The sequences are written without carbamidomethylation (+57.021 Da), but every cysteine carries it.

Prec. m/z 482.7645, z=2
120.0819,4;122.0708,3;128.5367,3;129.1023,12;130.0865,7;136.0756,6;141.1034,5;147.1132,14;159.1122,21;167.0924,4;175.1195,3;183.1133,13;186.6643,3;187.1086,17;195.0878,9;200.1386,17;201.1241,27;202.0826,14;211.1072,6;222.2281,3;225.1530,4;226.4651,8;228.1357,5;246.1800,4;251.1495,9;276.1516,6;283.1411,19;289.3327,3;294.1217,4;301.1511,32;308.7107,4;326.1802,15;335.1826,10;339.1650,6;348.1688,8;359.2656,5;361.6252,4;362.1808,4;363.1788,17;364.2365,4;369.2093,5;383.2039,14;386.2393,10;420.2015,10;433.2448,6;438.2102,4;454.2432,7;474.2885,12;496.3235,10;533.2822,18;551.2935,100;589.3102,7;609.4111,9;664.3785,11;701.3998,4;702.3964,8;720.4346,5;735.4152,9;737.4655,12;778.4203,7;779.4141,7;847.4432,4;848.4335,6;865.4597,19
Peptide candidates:
1. VSNLPAGHGL, very strong
Modified residues: none
Elemental formula: C42H69N13O13
Monoisotopic mass: 963.5138 Da
Error: +0.7 ppm
Matched intensity: 53%
Bond coverage: 7 of 9
Explained peaks:
mz,ion
159.11,a2
167.09,internal GH-CO
187.11,b2
195.09,internal GH
200.14,internal NL-CO
202.08,internal SN
228.14,internal NL
276.15,y6++
283.14,b3-H2O
301.15,b3
326.18,y3
363.18,internal PAGH
383.20,y4
420.20,internal PAGHG
454.24,y5
551.29,y6
664.38,y7
778.42,y8
847.44,y9-H2O
848.43,y9-NH3
865.46,y9

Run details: The peptides come from proteins digested with trypsin. Spectra were recorded on orbitrap using HCD fragmentation.